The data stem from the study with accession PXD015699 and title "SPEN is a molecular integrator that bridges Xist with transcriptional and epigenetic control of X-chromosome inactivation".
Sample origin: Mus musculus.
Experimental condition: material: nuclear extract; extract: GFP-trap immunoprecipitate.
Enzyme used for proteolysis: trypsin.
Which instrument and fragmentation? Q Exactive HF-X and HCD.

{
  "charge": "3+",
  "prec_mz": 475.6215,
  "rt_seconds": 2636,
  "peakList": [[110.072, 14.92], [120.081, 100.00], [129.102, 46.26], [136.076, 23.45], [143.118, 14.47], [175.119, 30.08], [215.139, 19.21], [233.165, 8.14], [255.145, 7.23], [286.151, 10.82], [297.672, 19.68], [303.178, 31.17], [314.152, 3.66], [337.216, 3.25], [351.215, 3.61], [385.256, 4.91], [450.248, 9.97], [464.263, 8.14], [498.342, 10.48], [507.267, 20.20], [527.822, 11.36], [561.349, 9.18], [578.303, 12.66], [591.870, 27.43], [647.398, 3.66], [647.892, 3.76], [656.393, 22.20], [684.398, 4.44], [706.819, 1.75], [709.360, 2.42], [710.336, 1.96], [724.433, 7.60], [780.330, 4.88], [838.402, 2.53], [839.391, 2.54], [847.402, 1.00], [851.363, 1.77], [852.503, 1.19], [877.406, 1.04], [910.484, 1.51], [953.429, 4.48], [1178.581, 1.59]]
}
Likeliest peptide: FRIRQPEILPR 99%
Mods: none
Chemical formula: C65H109N21O15
Theoretical neutral mass: 1423.8412 Da
Precursor error: +1.0 ppm
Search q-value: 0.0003
From protein: MORC family CW-type zinc finger protein 3 (Morc3, F7BJB9)
Taxon: Mus musculus
Precursor neutral mass: 1423.843 Da
Order taken from the database: F1-R2, I3-R4, P6-E7, L9-P10
Peak assignments: {"immonium F": 120.081, "y(1)": 175.119, "y(2)-NH3": 255.145, "b(5)^2+": 351.215, "y(3)": 385.256, "b(7)^2+": 464.263, "y(4)": 498.342, "y(9)^2+": 561.349, "b(5)-NH3": 684.398, "y(6)": 724.433, "y(7)": 852.503, "b(7)-NH3": 910.484}